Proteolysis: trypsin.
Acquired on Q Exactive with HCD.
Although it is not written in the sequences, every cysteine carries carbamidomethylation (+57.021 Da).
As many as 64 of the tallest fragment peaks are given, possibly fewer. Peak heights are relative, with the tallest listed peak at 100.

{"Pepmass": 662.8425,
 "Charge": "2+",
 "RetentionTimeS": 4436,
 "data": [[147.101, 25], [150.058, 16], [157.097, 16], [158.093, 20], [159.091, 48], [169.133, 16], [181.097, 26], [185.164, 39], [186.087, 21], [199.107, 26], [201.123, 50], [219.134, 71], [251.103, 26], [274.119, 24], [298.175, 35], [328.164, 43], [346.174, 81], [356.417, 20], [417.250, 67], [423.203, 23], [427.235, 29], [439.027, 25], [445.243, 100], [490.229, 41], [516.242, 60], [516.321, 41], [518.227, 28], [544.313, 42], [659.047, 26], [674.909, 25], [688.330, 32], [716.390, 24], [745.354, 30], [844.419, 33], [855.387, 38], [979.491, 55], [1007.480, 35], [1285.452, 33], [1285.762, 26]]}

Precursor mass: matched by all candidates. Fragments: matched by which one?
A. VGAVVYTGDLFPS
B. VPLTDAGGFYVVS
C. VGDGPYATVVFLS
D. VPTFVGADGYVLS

D (VPTFVGADGYVLS). Match counts for b and y ions: 1 for A, 0 for B, 2 for C and 6 for D.

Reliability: secure, 99%
Ions assigned: 169.133 is a2+ | 201.123 is y2-H2O+ | 219.134 is y2+ | 298.175 is b3+ | 328.164 is PTF-H2O internal | 346.174 is PTF internal | 417.250 is a4+ | 427.235 is b4-H2O+ | 445.243 is b4+ | 544.313 is b5+ | 844.419 is b9+ | 979.491 is a10+ | 1007.480 is b10+